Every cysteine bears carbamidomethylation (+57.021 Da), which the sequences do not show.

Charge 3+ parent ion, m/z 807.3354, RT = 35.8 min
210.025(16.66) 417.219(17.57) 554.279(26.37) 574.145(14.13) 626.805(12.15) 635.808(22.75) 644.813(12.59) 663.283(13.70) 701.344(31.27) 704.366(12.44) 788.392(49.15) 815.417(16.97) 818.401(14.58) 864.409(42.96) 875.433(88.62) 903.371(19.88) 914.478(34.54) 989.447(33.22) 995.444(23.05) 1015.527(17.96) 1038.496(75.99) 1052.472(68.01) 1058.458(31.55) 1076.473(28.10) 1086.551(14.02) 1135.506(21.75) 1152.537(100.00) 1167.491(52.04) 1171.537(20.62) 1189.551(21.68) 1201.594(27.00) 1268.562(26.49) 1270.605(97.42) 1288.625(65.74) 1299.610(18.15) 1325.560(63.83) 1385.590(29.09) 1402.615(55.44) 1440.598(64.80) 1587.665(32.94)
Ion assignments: 417.219 -> y4+, 554.279 -> y5+, 663.283 -> y12++, 701.344 -> y6+, 864.409 -> y7+, 903.371 -> y16++, 995.444 -> y8+, 1052.472 -> y9+, 1167.491 -> y10+, 1268.562 -> y11+, 1325.560 -> y12+, 1440.598 -> y13+, 1587.665 -> y14+
Proposed sequence: NTNDGISMFDGTDGMYFHGGQR
Match probability: 99%
Modified residues: none | Calculated mass: 2418.9957 Da | Bonds covered: 12 of 21

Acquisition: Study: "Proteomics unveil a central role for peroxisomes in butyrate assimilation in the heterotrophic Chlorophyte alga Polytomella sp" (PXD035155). The sample was prepared from Polytomella sp. SAG 198.80. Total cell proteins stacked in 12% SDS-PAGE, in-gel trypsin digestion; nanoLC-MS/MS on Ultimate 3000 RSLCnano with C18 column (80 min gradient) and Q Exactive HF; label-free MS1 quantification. Recorded for this sample: strain: SAG 198.80; material: cells; medium: HBP medium with butyrate (1 gC/L); time: exponential growth phase. The sample was digested using trypsin. MS used: Q Exactive HF.